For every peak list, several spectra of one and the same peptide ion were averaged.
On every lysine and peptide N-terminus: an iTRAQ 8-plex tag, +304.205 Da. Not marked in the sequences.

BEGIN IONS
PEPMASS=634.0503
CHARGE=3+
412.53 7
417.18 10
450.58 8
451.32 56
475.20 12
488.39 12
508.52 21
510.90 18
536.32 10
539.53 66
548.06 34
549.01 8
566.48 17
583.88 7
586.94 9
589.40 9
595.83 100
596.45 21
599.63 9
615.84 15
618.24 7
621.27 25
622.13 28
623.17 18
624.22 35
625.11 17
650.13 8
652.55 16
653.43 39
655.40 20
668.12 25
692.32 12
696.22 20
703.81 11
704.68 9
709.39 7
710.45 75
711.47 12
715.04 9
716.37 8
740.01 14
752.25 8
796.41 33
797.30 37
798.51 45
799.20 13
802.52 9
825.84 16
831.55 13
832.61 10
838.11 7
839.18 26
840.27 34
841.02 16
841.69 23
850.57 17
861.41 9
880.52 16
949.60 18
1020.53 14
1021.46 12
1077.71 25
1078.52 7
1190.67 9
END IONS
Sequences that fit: {"TALLFVAGLGSDK": "confident, 99%"}
Molecular formula: C73[13C]14H146N20[15N]2O24; Calculated monoisotopic mass: 1899.1291 Da; Intensity explained: 43%; Backbone bonds with an ion: 9 of 12
Peaks accounted for: 412.53 = y5++, 451.32 = y1, 510.90 = b7++, 539.53 = b8++, 566.48 = y2, 586.94 = b9-H2O++, 595.83 = b9++, 599.63 = y9++, 624.22 = b10++, 653.43 = y3, 668.12 = b11++, 710.45 = y4, 711.47 = y4 isotope, 850.57 = b5, 880.52 = y6, 949.60 = b6, 1077.71 = b8, 1078.52 = b8 isotope

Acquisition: The sample under study is from Arabidopsis thaliana. Fragment ions were generated by CID. Expect fragment mass errors of up to 0.5 m/z.